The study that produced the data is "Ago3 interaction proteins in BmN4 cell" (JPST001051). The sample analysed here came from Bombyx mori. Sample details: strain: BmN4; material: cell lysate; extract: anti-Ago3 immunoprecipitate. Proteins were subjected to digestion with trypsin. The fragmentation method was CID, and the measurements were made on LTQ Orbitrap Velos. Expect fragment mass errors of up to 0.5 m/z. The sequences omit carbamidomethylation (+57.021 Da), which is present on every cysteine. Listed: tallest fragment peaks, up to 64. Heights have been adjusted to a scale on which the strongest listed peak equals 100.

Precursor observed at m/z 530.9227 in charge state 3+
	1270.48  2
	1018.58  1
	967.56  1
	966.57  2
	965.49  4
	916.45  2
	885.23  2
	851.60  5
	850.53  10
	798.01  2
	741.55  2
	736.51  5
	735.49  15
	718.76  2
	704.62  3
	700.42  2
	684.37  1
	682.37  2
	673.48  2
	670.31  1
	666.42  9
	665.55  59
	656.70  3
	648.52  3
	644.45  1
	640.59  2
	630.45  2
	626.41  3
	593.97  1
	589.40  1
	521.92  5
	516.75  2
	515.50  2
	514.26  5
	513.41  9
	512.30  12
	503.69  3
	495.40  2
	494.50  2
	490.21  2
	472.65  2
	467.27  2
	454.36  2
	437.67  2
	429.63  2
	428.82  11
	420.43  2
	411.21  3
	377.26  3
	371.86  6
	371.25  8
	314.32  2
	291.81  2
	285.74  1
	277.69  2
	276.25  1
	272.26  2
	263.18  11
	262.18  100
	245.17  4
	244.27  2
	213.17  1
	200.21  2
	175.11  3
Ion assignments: 175.11 (y1); 244.27 (y2-H2O); 245.17 (y2-NH3); 262.18 (y2); 371.25 (b6²⁺); 377.26 (y3); 428.82 (b7²⁺); 490.21 (y4); 626.41 (b5); 648.52 (y6); 665.55 (b12²⁺); 735.49 (y7); 736.51 (y7 13C); 850.53 (y8); 851.60 (y8 13C); 965.49 (y9); 966.57 (y9 13C)
Proposed sequence: RRPTDDDSSALDSR
Assignment confidence: 99%
Chemical formula: C61H103N23O27 | Monoisotopic mass: 1589.7394 Da | Precursor mass error: +4.3 ppm | Matched intensity: 65% | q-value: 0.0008 | Observed mass: 1589.746 Da